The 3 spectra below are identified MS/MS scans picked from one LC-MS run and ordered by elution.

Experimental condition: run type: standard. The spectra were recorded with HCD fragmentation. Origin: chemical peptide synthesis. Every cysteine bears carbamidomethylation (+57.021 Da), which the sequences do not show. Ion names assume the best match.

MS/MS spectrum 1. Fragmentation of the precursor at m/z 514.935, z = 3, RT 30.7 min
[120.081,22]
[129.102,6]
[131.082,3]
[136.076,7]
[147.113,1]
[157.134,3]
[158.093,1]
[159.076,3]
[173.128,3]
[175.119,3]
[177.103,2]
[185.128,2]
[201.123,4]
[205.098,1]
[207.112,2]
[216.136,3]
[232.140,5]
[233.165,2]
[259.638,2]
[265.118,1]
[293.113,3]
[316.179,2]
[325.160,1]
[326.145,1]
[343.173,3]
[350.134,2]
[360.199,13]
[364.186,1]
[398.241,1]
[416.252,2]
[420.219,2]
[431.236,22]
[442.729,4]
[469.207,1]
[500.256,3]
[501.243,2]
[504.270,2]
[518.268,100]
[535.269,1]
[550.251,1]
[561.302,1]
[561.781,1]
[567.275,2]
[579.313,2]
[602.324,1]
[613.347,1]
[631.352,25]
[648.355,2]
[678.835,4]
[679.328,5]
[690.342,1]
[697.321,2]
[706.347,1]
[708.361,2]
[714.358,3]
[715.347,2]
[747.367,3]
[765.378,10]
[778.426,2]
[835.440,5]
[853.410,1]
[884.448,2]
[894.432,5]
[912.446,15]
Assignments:
518.268,y5
631.352,y6
120.081,imm. F
431.236,y4
912.446,b8
360.199,y3
765.378,b7
136.076,imm. Y
894.432,b8-H2O
232.140,y2
835.440,y8
201.123,TV internal
173.128,TV-CO internal
175.119,y1
159.076,SA internal
216.136,b2
747.367,b7-H2O
343.173,y3-NH3
500.256,y5-H2O
131.082,SA-CO internal
293.113,YE internal
501.243,y5-NH3
350.134,YEG internal
177.103,GF-CO internal
316.179,y6++
416.252,b4
884.448,a8
778.426,y7
708.361,b6
579.313,b5
259.638,y5++
690.342,b6-H2O
265.118,YE-CO internal
364.186,TVY internal
205.098,GF internal
613.347,y6-H2O
561.302,b5-H2O
158.093,y1-NH3
398.241,b4-H2O
Possible identities:
1) SKTVYEGFISAQGR [almost certain]
Elemental formula: C68H107N19O22

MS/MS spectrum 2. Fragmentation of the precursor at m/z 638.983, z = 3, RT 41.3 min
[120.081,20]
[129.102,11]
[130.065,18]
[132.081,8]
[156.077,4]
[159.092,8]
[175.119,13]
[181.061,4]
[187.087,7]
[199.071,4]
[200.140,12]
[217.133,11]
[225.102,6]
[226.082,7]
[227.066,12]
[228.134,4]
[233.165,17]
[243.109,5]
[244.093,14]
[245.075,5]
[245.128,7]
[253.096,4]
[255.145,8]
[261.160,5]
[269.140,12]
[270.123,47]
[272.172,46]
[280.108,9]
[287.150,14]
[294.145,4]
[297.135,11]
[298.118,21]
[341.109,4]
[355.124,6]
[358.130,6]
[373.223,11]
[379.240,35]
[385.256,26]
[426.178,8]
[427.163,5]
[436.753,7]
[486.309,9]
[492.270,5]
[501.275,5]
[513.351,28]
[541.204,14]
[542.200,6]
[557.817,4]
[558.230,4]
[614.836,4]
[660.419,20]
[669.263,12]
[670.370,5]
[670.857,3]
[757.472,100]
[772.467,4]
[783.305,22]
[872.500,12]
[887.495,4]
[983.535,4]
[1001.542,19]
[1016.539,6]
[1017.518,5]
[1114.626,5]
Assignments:
757.472,y6
272.172,y2
379.240,y6++
513.351,y4
385.256,y3
783.305,b6-H2O
298.118,b2-NH3
120.081,imm. F
660.419,y5
1001.542,y8
541.204,b4-H2O
244.093,DQ internal
287.150,a2
175.119,y1
872.500,y7
669.263,b5-H2O
227.066,ED-H2O internal
200.140,NI-CO internal
217.133,PF-CO internal
297.135,b2-H2O
373.223,PFK internal
486.309,PFKI internal
426.178,b3-H2O
255.145,y2-NH3
159.092,imm. W
436.753,y7++
245.128,PF internal
501.275,y8++
1114.626,y9
492.270,y8-H2O++
427.163,b3-NH3
243.109,QN internal
245.075,ED internal
983.535,y8-H2O
557.817,y9++
228.134,NI internal
614.836,y10++
Possible identities:
1) QWEDQNIEDPFKIPR [almost certain]
Elemental formula: C86H127N23O27

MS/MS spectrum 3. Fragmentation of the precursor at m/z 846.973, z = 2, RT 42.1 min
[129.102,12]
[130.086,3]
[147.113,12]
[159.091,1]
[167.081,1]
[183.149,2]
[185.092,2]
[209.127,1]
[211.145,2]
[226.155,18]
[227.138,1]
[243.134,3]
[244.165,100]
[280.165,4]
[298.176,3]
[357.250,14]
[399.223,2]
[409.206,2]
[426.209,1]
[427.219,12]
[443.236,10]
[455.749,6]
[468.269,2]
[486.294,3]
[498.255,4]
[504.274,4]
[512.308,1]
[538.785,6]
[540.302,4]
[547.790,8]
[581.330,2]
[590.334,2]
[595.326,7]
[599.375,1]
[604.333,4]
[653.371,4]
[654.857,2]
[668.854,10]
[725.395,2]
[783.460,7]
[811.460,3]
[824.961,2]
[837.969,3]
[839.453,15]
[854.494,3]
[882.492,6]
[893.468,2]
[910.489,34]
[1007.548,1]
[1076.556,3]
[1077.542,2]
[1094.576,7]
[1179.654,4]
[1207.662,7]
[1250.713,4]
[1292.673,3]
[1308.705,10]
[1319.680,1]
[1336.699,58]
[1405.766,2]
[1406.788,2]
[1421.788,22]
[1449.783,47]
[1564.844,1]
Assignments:
244.165,y2
1336.699,b12
1449.783,b13
910.489,b8
1421.788,a13
226.155,y2-H2O
839.453,b7
357.250,y3
427.219,PSLE internal
129.102,y1-H2O
147.113,y1
443.236,b4
1308.705,a12
668.854,b12++
547.790,b10++
1094.576,b10
595.326,b11-H2O++
1207.662,b11
783.460,y7
538.785,b10-H2O++
455.749,b8++
882.492,a8
1250.713,y11
540.302,PSLEL internal
280.165,PSL-H2O internal
504.274,b9++
653.371,b6
604.333,b11++
243.134,LE internal
298.176,PSL internal
1076.556,b10-H2O
811.460,a7
837.969,p-H2O++
854.494,y8
486.294,y4
130.086,y1-NH3
185.092,PS internal
893.468,b8-NH3
211.145,PL internal
725.395,b13++
1077.542,b10-NH3
183.149,PL-CO internal
426.209,b4-NH3
1007.548,b9
159.091,imm. W
1319.680,b12-NH3
227.138,y2-NH3
599.375,y5
167.081,PS-H2O internal
Possible identities:
1) TGQRPLWAPSLELPK [almost certain]
Elemental formula: C78H125N21O21